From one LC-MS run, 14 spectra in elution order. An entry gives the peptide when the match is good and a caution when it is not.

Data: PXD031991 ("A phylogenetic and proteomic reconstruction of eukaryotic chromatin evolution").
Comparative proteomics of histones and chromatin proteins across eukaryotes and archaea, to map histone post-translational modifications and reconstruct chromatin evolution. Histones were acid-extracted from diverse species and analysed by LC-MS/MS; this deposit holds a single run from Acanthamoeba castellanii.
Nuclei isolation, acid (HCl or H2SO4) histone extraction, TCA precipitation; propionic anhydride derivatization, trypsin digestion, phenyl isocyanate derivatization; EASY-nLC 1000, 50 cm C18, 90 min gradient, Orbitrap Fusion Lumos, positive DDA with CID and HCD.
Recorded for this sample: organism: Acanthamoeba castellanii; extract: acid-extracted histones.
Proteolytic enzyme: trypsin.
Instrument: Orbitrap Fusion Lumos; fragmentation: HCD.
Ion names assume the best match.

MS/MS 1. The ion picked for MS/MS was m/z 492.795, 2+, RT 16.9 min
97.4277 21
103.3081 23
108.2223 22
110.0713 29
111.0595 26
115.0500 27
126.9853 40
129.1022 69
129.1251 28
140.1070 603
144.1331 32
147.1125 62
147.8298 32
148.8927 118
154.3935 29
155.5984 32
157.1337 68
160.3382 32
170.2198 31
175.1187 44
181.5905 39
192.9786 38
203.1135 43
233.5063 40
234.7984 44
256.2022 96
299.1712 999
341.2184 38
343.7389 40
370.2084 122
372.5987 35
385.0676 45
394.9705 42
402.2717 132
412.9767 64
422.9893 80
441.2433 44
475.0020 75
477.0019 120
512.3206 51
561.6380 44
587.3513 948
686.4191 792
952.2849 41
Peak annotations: 147.11 -> y1, 402.27 -> y3, 587.35 -> y5, 686.42 -> y6, 115.05 -> b2, 299.17 -> b3, 129.10 -> y1-H2O, 512.32 -> y4-H2O, 341.22 -> internal-GK[Propionyl]V, 370.21 -> internal-GQK[Propionyl], 441.24 -> internal-GQK[Propionyl]A
Peptide candidates:
#1 GGK[Propionyl]VGQK[Propionyl]AK (prob. 0.90)

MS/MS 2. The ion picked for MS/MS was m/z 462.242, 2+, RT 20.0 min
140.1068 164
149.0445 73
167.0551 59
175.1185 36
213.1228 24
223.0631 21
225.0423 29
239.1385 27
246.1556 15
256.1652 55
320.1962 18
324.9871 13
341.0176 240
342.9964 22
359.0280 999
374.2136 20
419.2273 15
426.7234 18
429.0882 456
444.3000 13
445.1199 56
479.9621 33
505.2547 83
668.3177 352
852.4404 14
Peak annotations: 175.12 -> y1, 246.16 -> y2, 374.21 -> y3, 505.25 -> y4, 668.32 -> y5, 852.44 -> y6, 426.72 -> y6++, 256.17 -> b2, 419.23 -> b3, 239.14 -> b2-NH3
Peptide candidates:
#1 AK[Propionyl]YMQAR (prob. 0.90)

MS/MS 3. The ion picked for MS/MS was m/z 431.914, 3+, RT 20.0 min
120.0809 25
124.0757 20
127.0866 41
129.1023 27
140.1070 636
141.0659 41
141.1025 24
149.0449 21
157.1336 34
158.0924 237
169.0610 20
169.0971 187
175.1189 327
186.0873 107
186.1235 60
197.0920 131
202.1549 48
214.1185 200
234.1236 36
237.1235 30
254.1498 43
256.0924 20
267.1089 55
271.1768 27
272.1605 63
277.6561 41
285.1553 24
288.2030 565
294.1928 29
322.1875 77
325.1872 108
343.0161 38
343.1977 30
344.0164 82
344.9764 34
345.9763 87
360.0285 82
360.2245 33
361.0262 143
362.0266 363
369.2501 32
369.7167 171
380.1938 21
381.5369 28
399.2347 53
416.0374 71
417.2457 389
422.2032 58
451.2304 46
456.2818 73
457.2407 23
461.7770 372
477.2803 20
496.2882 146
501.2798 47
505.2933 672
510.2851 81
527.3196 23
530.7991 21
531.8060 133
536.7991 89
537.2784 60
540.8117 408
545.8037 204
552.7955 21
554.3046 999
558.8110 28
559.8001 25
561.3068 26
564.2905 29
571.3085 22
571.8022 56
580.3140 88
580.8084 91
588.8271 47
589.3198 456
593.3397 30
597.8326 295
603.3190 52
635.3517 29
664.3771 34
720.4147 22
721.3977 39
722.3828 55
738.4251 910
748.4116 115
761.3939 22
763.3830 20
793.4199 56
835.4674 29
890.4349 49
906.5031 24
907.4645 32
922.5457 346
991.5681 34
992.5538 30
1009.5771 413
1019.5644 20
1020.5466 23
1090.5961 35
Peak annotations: 175.12 -> y1, 288.20 -> y2, 417.25 -> y3, 554.30 -> y4, 277.66 -> y4++, 738.43 -> y5, 369.72 -> y5++, 922.55 -> y6, 461.78 -> y6++, 1009.58 -> y7, 505.29 -> y7++, 540.81 -> y8++, 597.83 -> y9++, 214.12 -> b2, 285.16 -> b3, 158.09 -> y1-NH3, 271.18 -> y2-NH3, 399.23 -> y3-H2O, 537.28 -> y4-NH3, 720.41 -> y5-H2O, 721.40 -> y5-NH3, 991.57 -> y7-H2O, 992.55 -> y7-NH3, 496.29 -> y7-H2O++, 531.81 -> y8-H2O++, 588.83 -> y9-H2O++, 589.32 -> y9-NH3++, 197.09 -> b2-NH3, 186.12 -> a2, 186.09 -> internal-NA, 254.15 -> internal-SK[Propionyl]-H2O, 267.11 -> internal-HE, 272.16 -> internal-SK[Propionyl], 294.19 -> internal-K[Propionyl]H-CO, 322.19 -> internal-K[Propionyl]H, 325.19 -> internal-ASK[Propionyl]-H2O, 343.20 -> internal-ASK[Propionyl], 369.25 -> internal-K[Propionyl]K[Propionyl], 380.19 -> internal-HEI, 451.23 -> internal-K[Propionyl]HE, 456.28 -> internal-SK[Propionyl]K[Propionyl], 457.24 -> internal-NASK[Propionyl], 527.32 -> internal-ASK[Propionyl]K[Propionyl], 593.34 -> internal-SK[Propionyl]K[Propionyl]H, 635.35 -> internal-K[Propionyl]K[Propionyl]HE
Peptide candidates:
#1 VNASK[Propionyl]K[Propionyl]HEIR (prob. 0.90)

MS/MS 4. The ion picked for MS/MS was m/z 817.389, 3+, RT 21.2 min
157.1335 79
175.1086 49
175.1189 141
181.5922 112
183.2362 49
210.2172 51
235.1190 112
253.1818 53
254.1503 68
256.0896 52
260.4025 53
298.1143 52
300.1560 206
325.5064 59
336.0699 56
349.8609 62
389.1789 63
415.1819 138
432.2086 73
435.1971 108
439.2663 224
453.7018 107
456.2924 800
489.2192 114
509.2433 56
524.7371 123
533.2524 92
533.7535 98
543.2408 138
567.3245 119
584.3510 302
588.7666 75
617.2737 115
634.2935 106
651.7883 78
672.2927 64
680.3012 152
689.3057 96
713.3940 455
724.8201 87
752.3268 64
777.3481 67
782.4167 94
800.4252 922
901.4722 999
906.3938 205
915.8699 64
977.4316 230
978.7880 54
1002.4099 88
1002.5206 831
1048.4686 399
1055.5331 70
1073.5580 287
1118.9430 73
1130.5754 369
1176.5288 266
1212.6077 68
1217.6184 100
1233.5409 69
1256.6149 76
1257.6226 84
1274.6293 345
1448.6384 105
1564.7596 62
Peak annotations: 175.12 -> y1, 456.29 -> y3, 584.35 -> y4, 713.39 -> y5, 800.43 -> y6, 901.47 -> y7, 1002.52 -> y8, 1073.56 -> y9, 1130.58 -> y10, 1217.62 -> y11, 1274.63 -> y12, 300.16 -> b2, 415.18 -> b3, 543.24 -> b4, 777.35 -> b6, 389.18 -> b6++, 906.39 -> b7, 453.70 -> b7++, 977.43 -> b8, 489.22 -> b8++, 1048.47 -> b9, 524.74 -> b9++, 1176.53 -> b10, 588.77 -> b10++, 1233.54 -> b11, 617.27 -> b11++, 689.31 -> b13++, 1448.64 -> b14, 724.82 -> b14++, 439.27 -> y3-NH3, 567.32 -> y4-NH3, 782.42 -> y6-H2O, 1256.61 -> y12-H2O, 651.79 -> b12-H2O++, 680.30 -> b13-H2O++, 157.13 -> a1, 235.12 -> internal-PH, 435.20 -> internal-PHEA, 634.29 -> internal-PHEAAQ, 1257.62 -> y12-H2O isotope
Peptide candidates:
#1 K[Propionyl]DDQPHEAAQGSGATTSEQPK[Propionyl]R (prob. 0.70)
#2 [Propionyl]-KDDQPHEAAQGSGATTSEQPK[Propionyl]R (prob. 0.20)
The doubt is over which residue is modified.

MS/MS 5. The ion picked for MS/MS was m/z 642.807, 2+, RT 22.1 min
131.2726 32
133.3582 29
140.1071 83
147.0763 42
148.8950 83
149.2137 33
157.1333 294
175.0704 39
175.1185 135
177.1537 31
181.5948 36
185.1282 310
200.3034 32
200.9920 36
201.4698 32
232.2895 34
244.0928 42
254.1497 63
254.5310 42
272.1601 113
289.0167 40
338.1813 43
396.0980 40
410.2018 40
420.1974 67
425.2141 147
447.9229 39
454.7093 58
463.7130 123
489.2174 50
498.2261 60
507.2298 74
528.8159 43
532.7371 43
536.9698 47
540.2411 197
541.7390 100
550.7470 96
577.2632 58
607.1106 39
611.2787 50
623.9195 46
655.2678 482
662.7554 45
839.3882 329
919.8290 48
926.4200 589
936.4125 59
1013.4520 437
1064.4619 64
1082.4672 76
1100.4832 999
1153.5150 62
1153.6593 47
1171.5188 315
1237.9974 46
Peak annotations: 175.12 -> y1, 338.18 -> y2, 425.21 -> y3, 540.24 -> y4, 655.27 -> y5, 839.39 -> y6, 420.20 -> y6++, 926.42 -> y7, 463.71 -> y7++, 1013.45 -> y8, 507.23 -> y8++, 1100.48 -> y9, 550.75 -> y9++, 1171.52 -> y10, 185.13 -> b2, 272.16 -> b3, 454.71 -> y7-H2O++, 498.23 -> y8-H2O++, 1082.47 -> y9-H2O, 541.74 -> y9-H2O++, 1153.52 -> y10-H2O, 577.26 -> y10-H2O++, 254.15 -> b3-H2O, 157.13 -> a2, 147.08 -> internal-SS-CO, 175.07 -> internal-SS
Peptide candidates:
#1 LASSSK[Propionyl]DDSYR (prob. 0.90)

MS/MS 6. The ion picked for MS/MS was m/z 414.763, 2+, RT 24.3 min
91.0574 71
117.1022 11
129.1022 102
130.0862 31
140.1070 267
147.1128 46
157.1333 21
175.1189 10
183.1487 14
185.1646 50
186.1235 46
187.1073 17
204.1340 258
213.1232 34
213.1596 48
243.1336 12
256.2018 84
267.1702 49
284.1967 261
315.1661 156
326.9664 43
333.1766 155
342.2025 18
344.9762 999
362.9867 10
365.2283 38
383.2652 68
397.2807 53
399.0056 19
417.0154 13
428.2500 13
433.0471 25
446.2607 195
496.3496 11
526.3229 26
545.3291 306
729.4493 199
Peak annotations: 147.11 -> y1, 204.13 -> y2, 333.18 -> y3, 446.26 -> y4, 545.33 -> y5, 729.45 -> y6, 365.23 -> y6++, 284.20 -> b2, 383.27 -> b3, 496.35 -> b4, 129.10 -> y1-H2O, 130.09 -> y1-NH3, 186.12 -> y2-H2O, 187.11 -> y2-NH3, 315.17 -> y3-H2O, 428.25 -> y4-H2O, 267.17 -> b2-NH3, 256.20 -> a2, 185.16 -> internal-VL-CO, 213.16 -> internal-VL, 243.13 -> internal-LE, 342.20 -> internal-VLE, 397.28 -> internal-K[Propionyl]VL, 526.32 -> internal-K[Propionyl]VLE
Peptide candidates:
#1 VK[Propionyl]VLEGK (prob. 0.90)

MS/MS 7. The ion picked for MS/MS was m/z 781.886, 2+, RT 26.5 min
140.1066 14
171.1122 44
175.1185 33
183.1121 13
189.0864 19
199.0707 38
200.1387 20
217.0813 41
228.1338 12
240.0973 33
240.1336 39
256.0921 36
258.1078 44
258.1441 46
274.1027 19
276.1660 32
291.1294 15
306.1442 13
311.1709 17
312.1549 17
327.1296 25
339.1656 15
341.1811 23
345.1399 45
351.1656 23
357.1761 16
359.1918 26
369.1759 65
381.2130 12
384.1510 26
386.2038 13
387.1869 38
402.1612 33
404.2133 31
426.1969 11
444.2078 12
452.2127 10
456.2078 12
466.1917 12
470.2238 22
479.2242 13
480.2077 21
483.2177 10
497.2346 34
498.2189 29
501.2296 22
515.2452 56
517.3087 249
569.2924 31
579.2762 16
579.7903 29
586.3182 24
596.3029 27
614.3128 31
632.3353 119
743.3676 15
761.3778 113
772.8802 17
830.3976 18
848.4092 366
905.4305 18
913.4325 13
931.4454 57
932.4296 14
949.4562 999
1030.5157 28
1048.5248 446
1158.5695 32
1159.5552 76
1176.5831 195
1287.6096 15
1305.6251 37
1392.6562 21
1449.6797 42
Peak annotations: 175.12 -> y1, 276.17 -> y2, 517.31 -> y4, 632.34 -> y5, 761.38 -> y6, 848.41 -> y7, 949.46 -> y8, 1048.52 -> y9, 1176.58 -> y10, 1305.63 -> y11, 1392.66 -> y12, 1449.68 -> y13, 171.11 -> b2, 258.14 -> b3, 387.19 -> b4, 515.25 -> b5, 614.31 -> b6, 1287.61 -> b12, 743.37 -> y6-H2O, 830.40 -> y7-H2O, 932.43 -> y8-NH3, 1030.52 -> y9-H2O, 1158.57 -> y10-H2O, 1159.56 -> y10-NH3, 579.79 -> y10-H2O++, 240.13 -> b3-H2O, 369.18 -> b4-H2O, 497.23 -> b5-H2O, 498.22 -> b5-NH3, 596.30 -> b6-H2O, 913.43 -> b9-H2O, 359.19 -> a4, 586.32 -> a6, 772.88 -> p-H2O++, 189.09 -> internal-TS, 199.07 -> internal-SE-H2O, 200.14 -> internal-QV-CO, 217.08 -> internal-SE, 228.13 -> internal-QV, 240.10 -> internal-EQ-H2O, 256.09 -> internal-GSE-H2O, 258.11 -> internal-EQ, 274.10 -> internal-GSE, 327.13 -> internal-SEQ-H2O, 339.17 -> internal-EQV-H2O, 345.14 -> internal-SEQ, 357.18 -> internal-EQV, 402.16 -> internal-GSEQ, 444.21 -> internal-SEQV
Peptide candidates:
#1 LGSEQVTSEDGK[Propionyl]TR (prob. 0.90)

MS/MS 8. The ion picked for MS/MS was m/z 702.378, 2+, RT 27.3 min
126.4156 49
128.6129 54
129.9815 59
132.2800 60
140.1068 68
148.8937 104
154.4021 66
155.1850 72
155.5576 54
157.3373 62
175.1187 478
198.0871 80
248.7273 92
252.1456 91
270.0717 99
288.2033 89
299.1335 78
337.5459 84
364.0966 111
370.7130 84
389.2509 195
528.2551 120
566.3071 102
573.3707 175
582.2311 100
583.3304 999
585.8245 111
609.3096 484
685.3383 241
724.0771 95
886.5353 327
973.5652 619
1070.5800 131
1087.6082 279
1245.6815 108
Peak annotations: 175.12 -> y1, 288.20 -> y2, 389.25 -> y3, 573.37 -> y4, 886.54 -> y6, 973.57 -> y7, 1087.61 -> y8, 1245.68 -> y10, 1070.58 -> y8-NH3, 585.82 -> y9-H2O++, 198.09 -> b3-H2O, 299.13 -> b4-H2O
Peptide candidates:
#1 ASGTNSK[Propionyl]EK[Propionyl]TLR (prob. 0.90)

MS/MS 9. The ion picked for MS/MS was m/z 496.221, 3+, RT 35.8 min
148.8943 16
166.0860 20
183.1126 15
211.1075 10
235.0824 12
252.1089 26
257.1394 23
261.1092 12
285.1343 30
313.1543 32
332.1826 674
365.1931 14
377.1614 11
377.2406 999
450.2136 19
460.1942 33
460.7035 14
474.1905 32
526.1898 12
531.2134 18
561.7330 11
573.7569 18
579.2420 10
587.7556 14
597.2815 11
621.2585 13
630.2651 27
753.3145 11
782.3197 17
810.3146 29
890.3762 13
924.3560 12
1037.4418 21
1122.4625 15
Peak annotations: 166.09 -> y1, 313.15 -> y2, 450.21 -> y3, 597.28 -> y4, 460.70 -> y7++, 1122.46 -> y9, 561.73 -> y9++, 630.27 -> y10++, 365.19 -> b3, 753.31 -> b7, 377.16 -> b7++, 890.38 -> b8, 1037.44 -> b9, 587.76 -> b10++, 621.26 -> y10-H2O++, 211.11 -> b2-NH3, 579.24 -> b10-NH3++
Peptide candidates:
#1 INHSDGEHFHFF (prob. 0.90)

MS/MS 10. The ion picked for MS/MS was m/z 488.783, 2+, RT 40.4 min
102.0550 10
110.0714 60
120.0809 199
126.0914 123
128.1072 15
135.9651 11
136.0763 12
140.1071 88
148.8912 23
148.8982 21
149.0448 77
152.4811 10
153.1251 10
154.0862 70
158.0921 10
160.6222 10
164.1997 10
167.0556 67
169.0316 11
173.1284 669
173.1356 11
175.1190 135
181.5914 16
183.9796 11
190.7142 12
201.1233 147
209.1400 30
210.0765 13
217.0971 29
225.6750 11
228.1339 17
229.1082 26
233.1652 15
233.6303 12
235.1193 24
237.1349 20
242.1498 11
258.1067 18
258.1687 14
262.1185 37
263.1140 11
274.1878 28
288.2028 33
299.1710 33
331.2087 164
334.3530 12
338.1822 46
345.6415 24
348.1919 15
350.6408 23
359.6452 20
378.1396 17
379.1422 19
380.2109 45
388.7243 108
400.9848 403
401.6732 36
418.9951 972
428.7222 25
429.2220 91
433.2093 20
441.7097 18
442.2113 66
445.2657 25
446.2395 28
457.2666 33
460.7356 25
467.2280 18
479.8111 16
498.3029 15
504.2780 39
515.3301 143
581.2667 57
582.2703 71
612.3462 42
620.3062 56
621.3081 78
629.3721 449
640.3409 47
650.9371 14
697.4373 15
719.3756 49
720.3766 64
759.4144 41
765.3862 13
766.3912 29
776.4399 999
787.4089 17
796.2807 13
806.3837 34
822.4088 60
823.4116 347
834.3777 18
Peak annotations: 175.12 -> y1, 274.19 -> y2, 331.21 -> y3, 515.33 -> y4, 258.17 -> y4++, 629.37 -> y5, 776.44 -> y6, 388.72 -> y6++, 445.27 -> y7++, 201.12 -> b2, 348.19 -> b3, 158.09 -> y1-NH3, 498.30 -> y4-NH3, 612.35 -> y5-NH3, 759.41 -> y6-NH3, 380.21 -> y6-NH3++, 173.13 -> a2, 242.15 -> internal-K[Propionyl]G, 262.12 -> internal-FN, 299.17 -> internal-NK[Propionyl], 446.24 -> internal-FNK[Propionyl], 120.08 -> Imm-F
Peptide candidates:
#1 SLFNK[Propionyl]GVR (prob. 0.90)

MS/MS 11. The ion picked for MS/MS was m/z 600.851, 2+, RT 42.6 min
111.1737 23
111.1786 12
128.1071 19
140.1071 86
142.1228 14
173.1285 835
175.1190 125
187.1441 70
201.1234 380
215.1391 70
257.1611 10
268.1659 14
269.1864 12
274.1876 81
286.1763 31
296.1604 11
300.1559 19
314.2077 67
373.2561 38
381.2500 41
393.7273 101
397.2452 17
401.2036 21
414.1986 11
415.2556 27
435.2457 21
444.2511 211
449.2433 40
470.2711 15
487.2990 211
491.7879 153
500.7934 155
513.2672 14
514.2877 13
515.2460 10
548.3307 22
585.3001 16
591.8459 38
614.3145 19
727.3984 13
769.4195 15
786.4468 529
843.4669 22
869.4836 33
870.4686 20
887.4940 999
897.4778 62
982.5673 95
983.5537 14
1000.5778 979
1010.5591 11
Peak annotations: 175.12 -> y1, 274.19 -> y2, 373.26 -> y3, 487.30 -> y4, 786.45 -> y6, 393.73 -> y6++, 887.49 -> y7, 444.25 -> y7++, 1000.58 -> y8, 500.79 -> y8++, 201.12 -> b2, 314.21 -> b3, 415.26 -> b4, 257.16 -> y2-NH3, 470.27 -> y4-NH3, 585.30 -> y5-NH3, 769.42 -> y6-NH3, 869.48 -> y7-H2O, 870.47 -> y7-NH3, 435.25 -> y7-H2O++, 982.57 -> y8-H2O, 983.55 -> y8-NH3, 491.79 -> y8-H2O++, 548.33 -> y9-H2O++, 397.25 -> b4-H2O, 173.13 -> a2, 591.85 -> p-H2O++, 187.14 -> internal-LT-CO, 215.14 -> internal-LT, 268.17 -> internal-TK[Propionyl]-H2O, 286.18 -> internal-TK[Propionyl], 300.16 -> internal-K[Propionyl]D, 401.20 -> internal-TK[Propionyl]D, 414.20 -> internal-K[Propionyl]DN, 513.27 -> internal-K[Propionyl]DNV, 514.29 -> internal-LTK[Propionyl]D, 515.25 -> internal-TK[Propionyl]DN
Peptide candidates:
#1 SILTK[Propionyl]DNVVR (prob. 0.90)

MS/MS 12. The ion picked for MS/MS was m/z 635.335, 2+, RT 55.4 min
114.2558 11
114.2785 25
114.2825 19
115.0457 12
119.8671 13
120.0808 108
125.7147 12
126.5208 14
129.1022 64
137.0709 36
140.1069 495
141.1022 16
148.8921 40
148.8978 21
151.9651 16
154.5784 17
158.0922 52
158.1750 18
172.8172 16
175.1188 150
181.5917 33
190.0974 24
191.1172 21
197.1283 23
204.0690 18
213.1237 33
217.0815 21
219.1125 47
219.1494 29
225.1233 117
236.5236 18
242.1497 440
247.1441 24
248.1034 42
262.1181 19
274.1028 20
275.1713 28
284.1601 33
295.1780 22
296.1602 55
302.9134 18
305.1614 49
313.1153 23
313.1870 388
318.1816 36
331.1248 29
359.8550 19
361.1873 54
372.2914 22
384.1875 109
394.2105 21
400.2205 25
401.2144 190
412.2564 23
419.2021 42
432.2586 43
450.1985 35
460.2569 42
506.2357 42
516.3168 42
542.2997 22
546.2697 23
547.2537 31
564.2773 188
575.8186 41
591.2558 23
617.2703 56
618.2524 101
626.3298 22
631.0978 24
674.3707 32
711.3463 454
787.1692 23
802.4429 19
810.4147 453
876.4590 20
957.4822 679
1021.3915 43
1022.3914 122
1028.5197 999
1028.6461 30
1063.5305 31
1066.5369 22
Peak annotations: 175.12 -> y1, 401.21 -> y3, 564.28 -> y4, 711.35 -> y5, 810.41 -> y6, 957.48 -> y7, 1028.52 -> y8, 242.15 -> b2, 313.19 -> b3, 460.26 -> b4, 158.09 -> y1-NH3, 384.19 -> y3-NH3, 546.27 -> y4-H2O, 547.25 -> y4-NH3, 225.12 -> b2-NH3, 295.18 -> b3-H2O, 296.16 -> b3-NH3, 542.30 -> b5-NH3, 432.26 -> a4, 626.33 -> p-H2O++, 191.12 -> internal-AF-CO, 219.11 -> internal-AF, 219.15 -> internal-FV-CO, 247.14 -> internal-FV, 318.18 -> internal-AFV, 394.21 -> internal-FVF, 120.08 -> Imm-F
Peptide candidates:
#1 GK[Propionyl]AFVFYPER (prob. 0.90)

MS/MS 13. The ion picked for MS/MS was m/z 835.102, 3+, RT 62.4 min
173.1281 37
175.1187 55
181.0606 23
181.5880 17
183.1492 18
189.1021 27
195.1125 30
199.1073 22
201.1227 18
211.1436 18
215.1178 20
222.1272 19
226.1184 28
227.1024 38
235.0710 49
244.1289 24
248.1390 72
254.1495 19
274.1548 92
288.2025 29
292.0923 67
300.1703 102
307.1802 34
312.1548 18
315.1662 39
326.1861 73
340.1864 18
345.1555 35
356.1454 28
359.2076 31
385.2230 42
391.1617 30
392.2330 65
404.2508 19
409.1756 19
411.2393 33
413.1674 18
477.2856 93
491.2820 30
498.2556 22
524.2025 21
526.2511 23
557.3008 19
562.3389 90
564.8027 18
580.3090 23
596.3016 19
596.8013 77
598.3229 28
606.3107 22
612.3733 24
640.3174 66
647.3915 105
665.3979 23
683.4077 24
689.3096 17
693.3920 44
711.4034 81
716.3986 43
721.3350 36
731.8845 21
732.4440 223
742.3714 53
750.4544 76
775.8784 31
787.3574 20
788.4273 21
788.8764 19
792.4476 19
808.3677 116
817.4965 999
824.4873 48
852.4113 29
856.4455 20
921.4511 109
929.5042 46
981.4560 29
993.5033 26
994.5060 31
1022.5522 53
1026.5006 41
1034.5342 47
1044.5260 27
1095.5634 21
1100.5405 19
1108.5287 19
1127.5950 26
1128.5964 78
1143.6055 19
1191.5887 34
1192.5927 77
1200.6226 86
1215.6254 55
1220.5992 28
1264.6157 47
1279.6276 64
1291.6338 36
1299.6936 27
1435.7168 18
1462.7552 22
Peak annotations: 404.25 -> y4, 491.28 -> y5, 606.31 -> y6, 721.34 -> y7, 808.37 -> y8, 921.45 -> y9, 1034.53 -> y10, 1220.60 -> y12, 1291.63 -> y13, 201.12 -> b2, 315.17 -> b3, 612.37 -> b5, 683.41 -> b6, 557.30 -> b11++, 665.40 -> b6-H2O, 498.26 -> b10-NH3++, 598.32 -> b12-NH3++, 173.13 -> a2
Peptide candidates:
#1 TVNLK[Propionyl]AGGTNTVADAIISDDSGSIK (prob. 0.40)
#2 other (prob. 0.60)

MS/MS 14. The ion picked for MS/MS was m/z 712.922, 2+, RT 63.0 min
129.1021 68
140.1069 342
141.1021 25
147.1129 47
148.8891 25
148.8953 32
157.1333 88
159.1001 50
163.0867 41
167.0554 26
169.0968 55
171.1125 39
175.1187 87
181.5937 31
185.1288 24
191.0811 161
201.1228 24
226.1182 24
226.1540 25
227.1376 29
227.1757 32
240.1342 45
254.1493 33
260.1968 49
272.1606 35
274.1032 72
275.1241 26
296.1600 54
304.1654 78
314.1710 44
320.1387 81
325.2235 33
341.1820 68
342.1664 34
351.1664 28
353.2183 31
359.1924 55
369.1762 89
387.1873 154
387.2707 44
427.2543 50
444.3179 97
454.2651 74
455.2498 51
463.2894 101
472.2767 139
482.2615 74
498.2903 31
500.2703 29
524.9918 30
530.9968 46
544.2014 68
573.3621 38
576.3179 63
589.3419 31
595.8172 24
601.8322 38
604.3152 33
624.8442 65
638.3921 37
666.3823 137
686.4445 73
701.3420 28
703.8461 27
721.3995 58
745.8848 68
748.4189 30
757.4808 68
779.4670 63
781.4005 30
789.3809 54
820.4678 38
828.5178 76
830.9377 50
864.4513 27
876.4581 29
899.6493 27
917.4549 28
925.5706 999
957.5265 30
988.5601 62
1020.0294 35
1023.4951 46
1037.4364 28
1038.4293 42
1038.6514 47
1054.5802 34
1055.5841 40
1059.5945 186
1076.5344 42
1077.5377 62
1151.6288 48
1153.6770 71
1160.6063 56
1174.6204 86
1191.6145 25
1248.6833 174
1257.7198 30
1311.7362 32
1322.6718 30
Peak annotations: 147.11 -> y1, 260.20 -> y2, 444.32 -> y3, 573.36 -> y4, 686.44 -> y5, 757.48 -> y6, 828.52 -> y7, 925.57 -> y8, 463.29 -> y8++, 1038.65 -> y9, 1153.68 -> y10, 171.11 -> b2, 272.16 -> b3, 387.19 -> b4, 500.27 -> b5, 129.10 -> y1-H2O, 254.15 -> b3-H2O, 369.18 -> b4-H2O, 482.26 -> b5-H2O, 359.19 -> a4, 472.28 -> a5, 240.13 -> internal-PAA, 274.10 -> internal-GTD, 296.16 -> internal-ALE-H2O, 314.17 -> internal-ALE, 353.22 -> internal-LPAA, 427.25 -> internal-LEK[Propionyl], 498.29 -> internal-ALEK[Propionyl], 666.38 -> internal-PAALEK[Propionyl]
Peptide candidates:
#1 LGTDLPAALEK[Propionyl]LK (prob. 0.90)